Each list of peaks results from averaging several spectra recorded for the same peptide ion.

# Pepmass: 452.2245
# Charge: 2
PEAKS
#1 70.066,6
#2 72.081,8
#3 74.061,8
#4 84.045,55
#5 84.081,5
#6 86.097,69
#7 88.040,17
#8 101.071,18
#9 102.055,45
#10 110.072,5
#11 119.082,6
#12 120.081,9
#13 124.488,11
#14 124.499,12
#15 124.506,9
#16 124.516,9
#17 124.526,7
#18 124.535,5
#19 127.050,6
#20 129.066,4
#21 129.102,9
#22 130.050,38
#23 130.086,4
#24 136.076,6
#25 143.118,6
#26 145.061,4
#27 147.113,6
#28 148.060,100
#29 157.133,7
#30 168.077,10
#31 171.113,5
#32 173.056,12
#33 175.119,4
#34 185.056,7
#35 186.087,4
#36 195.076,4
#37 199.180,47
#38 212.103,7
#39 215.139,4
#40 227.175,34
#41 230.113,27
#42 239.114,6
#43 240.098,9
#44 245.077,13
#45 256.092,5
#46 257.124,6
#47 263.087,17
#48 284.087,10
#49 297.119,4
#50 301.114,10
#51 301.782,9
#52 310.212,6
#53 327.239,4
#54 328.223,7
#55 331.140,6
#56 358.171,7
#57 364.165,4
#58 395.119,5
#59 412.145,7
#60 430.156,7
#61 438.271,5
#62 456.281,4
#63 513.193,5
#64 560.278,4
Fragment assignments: y1 +E at 148.06, y2 +D at 263.09, b2 +LL at 227.18, b3 +T at 328.22, b4 +Q at 456.28, y1-H2O at 130.05, y2-H2O at 245.08, y4-H2O at 430.16, b3-H2O at 310.21, b4-H2O at 438.27, a2 at 199.18, internal GD-CO at 145.06, internal GD at 173.06, internal QG at 186.09, internal TQ-H2O at 212.10, internal LT at 215.14, internal TQ at 230.11, internal QQ at 257.12, internal QGD at 301.11, internal TQQ at 358.17, imm. T at 74.06, imm. E-H2O at 84.05, imm. L/I at 86.10, imm. D at 88.04, imm. Q at 101.07, imm. E at 102.06
Top hit: LLTQQGDE 99%
Elemental formula: C37H62N10O16
Theoretical neutral mass: 902.4345 Da
Matched intensity: 70%
Taxon: Escherichia coli
Order not shown by the fragments: Q5-G6

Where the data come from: Species of origin: Escherichia coli. The spectra were recorded with HCD fragmentation.